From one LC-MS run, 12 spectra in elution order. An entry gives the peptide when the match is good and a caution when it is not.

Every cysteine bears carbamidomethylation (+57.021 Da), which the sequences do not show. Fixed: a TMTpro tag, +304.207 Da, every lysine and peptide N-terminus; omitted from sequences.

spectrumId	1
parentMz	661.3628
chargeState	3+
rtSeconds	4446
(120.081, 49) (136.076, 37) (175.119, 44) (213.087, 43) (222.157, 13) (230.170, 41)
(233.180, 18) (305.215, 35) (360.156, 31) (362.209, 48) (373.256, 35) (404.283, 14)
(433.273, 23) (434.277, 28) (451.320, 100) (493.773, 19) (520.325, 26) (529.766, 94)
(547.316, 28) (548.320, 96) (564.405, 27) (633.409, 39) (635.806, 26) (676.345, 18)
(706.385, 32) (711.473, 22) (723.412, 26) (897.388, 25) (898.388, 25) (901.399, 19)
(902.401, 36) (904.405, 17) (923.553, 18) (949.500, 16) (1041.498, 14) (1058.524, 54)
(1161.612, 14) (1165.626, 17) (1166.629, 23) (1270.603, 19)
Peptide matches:
#1 RFDYGDPDFIK at M+1 (almost certain)
Matched intensity: 52%; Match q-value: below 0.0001
Peaks accounted for: F immonium = 120.08; Y immonium = 136.08; internal DP = 213.09; whole tag = 305.22; internal PDF = 360.16; b(3)(2+) = 362.21; y(1) = 451.32; b(6)(2+) = 529.77; y(2) = 564.41; b(8)(2+) = 635.81; b(3)-NH3 = 706.39; y(3) = 711.47; b(3) = 723.41; y(5) = 923.55; b(6)-NH3 = 1041.50; b(6) = 1058.52; b(8) = 1270.60

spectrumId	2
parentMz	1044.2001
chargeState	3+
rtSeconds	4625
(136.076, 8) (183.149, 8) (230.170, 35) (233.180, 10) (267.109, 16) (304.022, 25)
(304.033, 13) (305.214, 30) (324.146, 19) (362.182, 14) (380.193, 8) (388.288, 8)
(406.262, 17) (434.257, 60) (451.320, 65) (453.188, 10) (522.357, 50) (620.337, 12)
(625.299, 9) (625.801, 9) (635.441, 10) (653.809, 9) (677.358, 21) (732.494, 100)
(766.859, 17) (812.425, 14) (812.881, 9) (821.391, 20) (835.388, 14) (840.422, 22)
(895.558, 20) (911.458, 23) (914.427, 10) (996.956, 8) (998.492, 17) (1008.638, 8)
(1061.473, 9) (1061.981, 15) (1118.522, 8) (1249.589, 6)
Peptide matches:
#1 EWGYASHNGPEHWHELYPIAK at M+1 (almost certain)
Matched intensity: 82%; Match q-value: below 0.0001
Peaks accounted for: Y immonium = 136.08; internal EH = 267.11; whole tag = 305.21; internal HW = 324.15; internal HEL-H2O = 362.18; internal HEL = 380.19; a(1) = 406.26; b(1) = 434.26; y(1) = 451.32; internal EHW = 453.19; y(2) = 522.36; b(2) = 620.34; b(8)(2+) = 625.30; b(8)(2+) iso1 = 625.80; y(3) = 635.44; b(9)(2+) = 653.81; b(3) = 677.36; y(4) = 732.49; b(11)(2+) = 766.86; a(4) = 812.43; b(12)(2+) = 835.39; b(4) = 840.42; y(5) = 895.56; b(5) = 911.46; b(14)(2+) = 996.96; b(6) = 998.49; y(6) = 1008.64; b(15)(2+) = 1061.47; b(15)(2+) iso1 = 1061.98; b(8) = 1249.59

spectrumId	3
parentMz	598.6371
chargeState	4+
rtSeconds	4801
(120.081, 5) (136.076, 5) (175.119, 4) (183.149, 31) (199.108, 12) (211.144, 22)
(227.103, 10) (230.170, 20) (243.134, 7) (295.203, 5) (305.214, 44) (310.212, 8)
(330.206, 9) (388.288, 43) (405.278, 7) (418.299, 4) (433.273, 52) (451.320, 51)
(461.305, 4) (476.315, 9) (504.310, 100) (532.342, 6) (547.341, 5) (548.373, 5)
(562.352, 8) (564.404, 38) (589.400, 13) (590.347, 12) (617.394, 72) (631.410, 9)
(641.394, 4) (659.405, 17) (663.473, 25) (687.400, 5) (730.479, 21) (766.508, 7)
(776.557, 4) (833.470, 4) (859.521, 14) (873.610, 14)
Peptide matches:
#1 QAILEPEKPIVLK at M+1 (almost certain)
Matched intensity: 80%; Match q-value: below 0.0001
Peaks accounted for: internal PI-CO = 183.15; internal EP-CO = 199.11; internal PI = 211.14; internal EP = 227.10; internal LE = 243.13; whole tag = 305.21; internal PIV = 310.21; a(1) = 405.28; b(1) = 433.27; y(1) = 451.32; a(2) = 476.32; b(2) = 504.31; internal EK = 562.35; y(2) = 564.40; a(3) = 589.40; b(3) = 617.39; internal PEK-H2O = 641.39; internal PEK = 659.41; y(3) = 663.47; b(4) = 730.48; y(8)(2+) = 766.51; y(4) = 776.56; b(5) = 859.52; y(5) = 873.61

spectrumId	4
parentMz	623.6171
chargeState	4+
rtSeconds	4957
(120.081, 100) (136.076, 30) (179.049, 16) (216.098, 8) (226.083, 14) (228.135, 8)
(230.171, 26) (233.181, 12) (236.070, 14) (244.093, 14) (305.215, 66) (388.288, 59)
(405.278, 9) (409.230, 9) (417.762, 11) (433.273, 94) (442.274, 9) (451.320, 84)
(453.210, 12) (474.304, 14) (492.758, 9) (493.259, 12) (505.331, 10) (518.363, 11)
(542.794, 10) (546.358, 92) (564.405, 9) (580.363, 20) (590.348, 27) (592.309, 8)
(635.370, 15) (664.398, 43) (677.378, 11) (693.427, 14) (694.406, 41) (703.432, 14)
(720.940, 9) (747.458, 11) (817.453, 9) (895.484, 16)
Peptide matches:
#1 QLFSDKLNEINEK at M+1 (almost certain)
Matched intensity: 67%; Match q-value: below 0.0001
Peaks accounted for: F immonium = 120.08; internal NE-CO = 216.10; internal NE-H2O = 226.08; internal LN = 228.14; internal NE = 244.09; whole tag = 305.22; a(1) = 405.28; b(1) = 433.27; y(1) = 451.32; a(2) = 518.36; b(2) = 546.36; y(2) = 580.36; internal SDK = 635.37; b(6)(2+) = 664.40; y(3)-NH3 = 677.38; b(3) = 693.43; y(3) = 694.41; b(7)(2+) = 720.94; b(5) = 895.48

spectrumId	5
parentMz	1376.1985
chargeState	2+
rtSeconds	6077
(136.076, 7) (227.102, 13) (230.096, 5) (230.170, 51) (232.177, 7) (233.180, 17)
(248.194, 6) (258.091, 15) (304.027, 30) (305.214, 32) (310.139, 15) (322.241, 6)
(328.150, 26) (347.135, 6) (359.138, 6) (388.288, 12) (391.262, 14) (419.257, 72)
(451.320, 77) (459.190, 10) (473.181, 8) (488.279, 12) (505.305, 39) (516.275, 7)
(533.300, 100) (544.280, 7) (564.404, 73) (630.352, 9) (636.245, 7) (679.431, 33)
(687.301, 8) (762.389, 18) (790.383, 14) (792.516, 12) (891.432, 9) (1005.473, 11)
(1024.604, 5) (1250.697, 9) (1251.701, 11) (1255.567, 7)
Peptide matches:
#1 NNPCTNYSMLPETMIDLK at M+2 (almost certain)
Matched intensity: 81%; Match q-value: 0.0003
Peaks accounted for: Y immonium = 136.08; internal PE = 227.10; internal PC-CO = 230.10; internal PC = 258.09; whole tag = 305.21; internal PET-H2O = 310.14; internal PET = 328.15; internal PCT = 359.14; a(1) = 391.26; b(1) = 419.26; y(1) = 451.32; internal PETM = 459.19; internal NPCT = 473.18; a(2) = 505.31; b(2)-NH3 = 516.28; b(2) = 533.30; y(2) = 564.40; b(3) = 630.35; internal PCTNY = 636.25; y(3) = 679.43; internal PETMID = 687.30; a(4) = 762.39; b(4) = 790.38; y(4) = 792.52; b(5) = 891.43; b(6) = 1005.47; y(6) = 1024.60; y(8) = 1250.70; y(8) iso1 = 1251.70; b(8) = 1255.57

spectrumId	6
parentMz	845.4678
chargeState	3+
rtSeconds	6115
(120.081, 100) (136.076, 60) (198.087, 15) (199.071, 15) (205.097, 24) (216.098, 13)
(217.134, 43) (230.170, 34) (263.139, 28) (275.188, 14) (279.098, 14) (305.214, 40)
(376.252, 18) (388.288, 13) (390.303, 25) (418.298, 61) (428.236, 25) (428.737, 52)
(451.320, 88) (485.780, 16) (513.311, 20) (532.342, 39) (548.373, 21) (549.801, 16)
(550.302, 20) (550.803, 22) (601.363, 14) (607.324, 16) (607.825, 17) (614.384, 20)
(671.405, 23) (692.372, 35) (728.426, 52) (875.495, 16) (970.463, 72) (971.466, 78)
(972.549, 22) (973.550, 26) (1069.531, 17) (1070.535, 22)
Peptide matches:
#1 HAFPLSNGQALFAFNYK at M+1 (more likely than not)
Peaks accounted for: F immonium = 120.08; Y immonium = 136.08; whole tag = 305.21; y(1) = 451.32; b(2) = 513.31; y(2) = 614.38; y(3) = 728.43; y(4) = 875.50

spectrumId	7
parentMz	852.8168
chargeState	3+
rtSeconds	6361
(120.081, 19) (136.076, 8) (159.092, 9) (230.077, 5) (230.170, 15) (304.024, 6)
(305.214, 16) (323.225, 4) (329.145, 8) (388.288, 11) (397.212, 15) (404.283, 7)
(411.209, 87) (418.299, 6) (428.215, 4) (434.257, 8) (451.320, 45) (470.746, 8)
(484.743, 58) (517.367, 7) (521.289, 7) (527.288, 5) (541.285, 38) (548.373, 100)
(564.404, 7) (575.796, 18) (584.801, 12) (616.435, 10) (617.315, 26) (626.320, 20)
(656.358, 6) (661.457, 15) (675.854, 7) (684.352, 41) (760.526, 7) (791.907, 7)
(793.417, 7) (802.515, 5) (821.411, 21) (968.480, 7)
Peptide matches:
#1 ESYHFLSTVVDNVVLPK at M+1 (highly likely)
Matched intensity: 80%; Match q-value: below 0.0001
Peaks accounted for: F immonium = 120.08; Y immonium = 136.08; internal DN = 230.08; whole tag = 305.21; internal VDN = 329.15; b(4)(2+) = 411.21; internal VVDN = 428.22; b(1) = 434.26; y(1) = 451.32; b(5)(2+) = 484.74; b(2) = 521.29; b(6)(2+) = 541.29; y(2) = 548.37; b(7)-H2O(2+) = 575.80; b(7)(2+) = 584.80; b(8)-H2O(2+) = 626.32; a(3) = 656.36; y(3) = 661.46; b(9)-H2O(2+) = 675.85; b(3) = 684.35; y(4) = 760.53; b(11)(2+) = 791.91; a(4) = 793.42; b(4) = 821.41; b(5) = 968.48

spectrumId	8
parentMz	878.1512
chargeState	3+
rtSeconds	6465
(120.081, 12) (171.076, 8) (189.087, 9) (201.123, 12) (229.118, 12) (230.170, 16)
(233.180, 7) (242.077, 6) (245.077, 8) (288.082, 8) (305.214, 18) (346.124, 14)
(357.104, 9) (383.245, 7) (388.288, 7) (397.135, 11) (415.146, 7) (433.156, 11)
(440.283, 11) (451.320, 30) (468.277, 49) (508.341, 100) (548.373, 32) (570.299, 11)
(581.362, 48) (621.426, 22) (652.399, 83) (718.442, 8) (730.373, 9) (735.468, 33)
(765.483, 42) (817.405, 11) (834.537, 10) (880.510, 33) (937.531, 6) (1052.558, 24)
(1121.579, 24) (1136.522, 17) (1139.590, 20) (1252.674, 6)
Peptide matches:
#1 YIALDGDSLSTEDLVNLGK at M+1 (almost certain)
Matched intensity: 80%; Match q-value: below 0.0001
Peaks accounted for: internal ST-H2O = 171.08; internal ST = 189.09; internal SL = 201.12; internal LD = 229.12; internal ED = 245.08; internal DGD = 288.08; whole tag = 305.21; internal TED = 346.12; internal STED = 433.16; a(1) = 440.28; y(1) = 451.32; b(1) = 468.28; y(2) = 508.34; b(2) = 581.36; y(3) = 621.43; b(3) = 652.40; y(4)-NH3 = 718.44; y(4) = 735.47; b(4) = 765.48; y(5) = 834.54; b(5) = 880.51; b(6) = 937.53; b(7) = 1052.56; b(8)-H2O = 1121.58; b(8) = 1139.59; b(9) = 1252.67

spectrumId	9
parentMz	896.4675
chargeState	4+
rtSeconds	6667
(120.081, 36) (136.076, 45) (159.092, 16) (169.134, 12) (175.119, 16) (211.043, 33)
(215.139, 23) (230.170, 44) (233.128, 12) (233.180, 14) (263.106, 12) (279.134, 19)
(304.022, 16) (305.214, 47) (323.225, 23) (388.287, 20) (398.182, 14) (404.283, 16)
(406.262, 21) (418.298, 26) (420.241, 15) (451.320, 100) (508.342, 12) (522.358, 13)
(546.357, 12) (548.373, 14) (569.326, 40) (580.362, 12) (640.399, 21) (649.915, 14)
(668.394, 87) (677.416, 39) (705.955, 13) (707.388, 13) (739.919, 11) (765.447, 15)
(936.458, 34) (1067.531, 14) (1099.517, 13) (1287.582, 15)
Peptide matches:
#1 DSSLGGDYMGVHPMGLFWSMKPEK at M+1 (highly likely)
Matched intensity: 41%; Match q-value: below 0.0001
Peaks accounted for: F immonium = 120.08; Y immonium = 136.08; W immonium = 159.09; whole tag = 305.21; b(1) = 420.24; y(1) = 451.32; y(4)-H2O(2+) = 546.36; y(2) = 580.36; y(3) = 677.42; b(4) = 707.39; b(7) = 936.46; b(8) = 1099.52; b(10) = 1287.58

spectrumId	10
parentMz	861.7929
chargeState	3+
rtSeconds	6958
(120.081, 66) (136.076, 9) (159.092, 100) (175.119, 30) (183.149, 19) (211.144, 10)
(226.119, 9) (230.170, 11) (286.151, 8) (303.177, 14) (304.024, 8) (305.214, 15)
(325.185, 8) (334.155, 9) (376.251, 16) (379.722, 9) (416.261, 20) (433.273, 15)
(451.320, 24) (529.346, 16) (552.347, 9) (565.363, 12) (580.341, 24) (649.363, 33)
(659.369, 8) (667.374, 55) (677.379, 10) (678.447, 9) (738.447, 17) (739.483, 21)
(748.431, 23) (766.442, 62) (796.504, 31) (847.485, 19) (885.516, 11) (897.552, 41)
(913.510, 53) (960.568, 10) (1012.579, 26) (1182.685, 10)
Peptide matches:
#1 AGFSVFWADDGLDTGPILLQR at M+1 (almost certain)
Matched intensity: 84%; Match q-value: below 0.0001
Peaks accounted for: F immonium = 120.08; W immonium = 159.09; y(1) = 175.12; internal PI-CO = 183.15; internal PI = 211.14; y(2)-NH3 = 286.15; y(2) = 303.18; whole tag = 305.21; internal FW = 334.16; b(1) = 376.25; y(3) = 416.26; b(2) = 433.27; y(4) = 529.35; a(3) = 552.35; b(3) = 580.34; y(12)(2+) = 649.36; b(4) = 667.37; a(5) = 738.45; y(6) = 739.48; b(5)-H2O = 748.43; b(5) = 766.44; y(7) = 796.50; a(6) = 885.52; y(8) = 897.55; b(6) = 913.51; y(9) = 1012.58; y(11) = 1182.69

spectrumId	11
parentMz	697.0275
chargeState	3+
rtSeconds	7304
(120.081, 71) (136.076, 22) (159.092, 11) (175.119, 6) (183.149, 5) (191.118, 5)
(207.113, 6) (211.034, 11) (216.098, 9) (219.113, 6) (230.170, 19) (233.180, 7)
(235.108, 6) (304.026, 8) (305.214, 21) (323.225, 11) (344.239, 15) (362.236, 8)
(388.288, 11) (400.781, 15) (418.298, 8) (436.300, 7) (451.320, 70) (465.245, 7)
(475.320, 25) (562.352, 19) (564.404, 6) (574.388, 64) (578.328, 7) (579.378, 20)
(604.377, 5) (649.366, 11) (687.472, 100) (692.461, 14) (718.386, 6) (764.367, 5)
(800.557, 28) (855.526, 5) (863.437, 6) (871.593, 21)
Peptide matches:
#1 CLASFTELVQEAFGGR (more likely than not)
Peaks accounted for: F immonium = 120.08; y(1) = 175.12; whole tag = 305.21; b(1) = 465.25; b(2) = 578.33; b(3) = 649.37; b(4)-H2O = 718.39; y(7) = 764.37; y(8) = 863.44

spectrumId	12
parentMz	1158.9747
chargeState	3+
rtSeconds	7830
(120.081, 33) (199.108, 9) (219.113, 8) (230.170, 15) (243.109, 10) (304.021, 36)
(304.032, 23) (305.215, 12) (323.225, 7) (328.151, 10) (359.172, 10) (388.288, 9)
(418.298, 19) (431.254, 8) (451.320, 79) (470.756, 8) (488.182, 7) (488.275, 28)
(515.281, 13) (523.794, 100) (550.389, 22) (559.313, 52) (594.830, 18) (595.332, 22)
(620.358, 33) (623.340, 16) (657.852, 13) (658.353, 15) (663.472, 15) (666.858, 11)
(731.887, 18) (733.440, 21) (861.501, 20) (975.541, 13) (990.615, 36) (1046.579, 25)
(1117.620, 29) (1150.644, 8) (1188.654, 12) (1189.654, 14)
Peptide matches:
#1 LSDLQNAAAGSFASAFAALVLCPTELVK at M+2 (highly likely)
Matched intensity: 51%; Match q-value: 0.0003
Peaks accounted for: F immonium = 120.08; internal PT = 199.11; internal FA = 219.11; internal QN = 243.11; whole tag = 305.22; internal PTE = 328.15; b(1) = 418.30; y(1) = 451.32; internal CPTE = 488.18; y(2) = 550.39; b(3) = 620.36; y(3) = 663.47; b(4) = 733.44; b(5) = 861.50; b(6) = 975.54; y(6) = 990.62; b(7) = 1046.58; b(8) = 1117.62; y(7) = 1150.64; b(9) = 1188.65; b(9) iso1 = 1189.65

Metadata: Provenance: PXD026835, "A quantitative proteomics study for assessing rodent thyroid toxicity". Sample source (organism): Rattus norvegicus. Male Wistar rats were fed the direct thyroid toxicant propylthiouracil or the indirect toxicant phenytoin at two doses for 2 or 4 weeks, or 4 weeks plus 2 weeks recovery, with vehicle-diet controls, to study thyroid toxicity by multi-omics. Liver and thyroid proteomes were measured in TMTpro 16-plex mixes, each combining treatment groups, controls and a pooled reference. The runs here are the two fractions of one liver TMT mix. Experimental condition: strain: Wistar (RjHan:WI), male; material: liver; fraction: 1. Proteins were proteolysed with trypsin. Instrument: Q Exactive HF (fragmentation by HCD).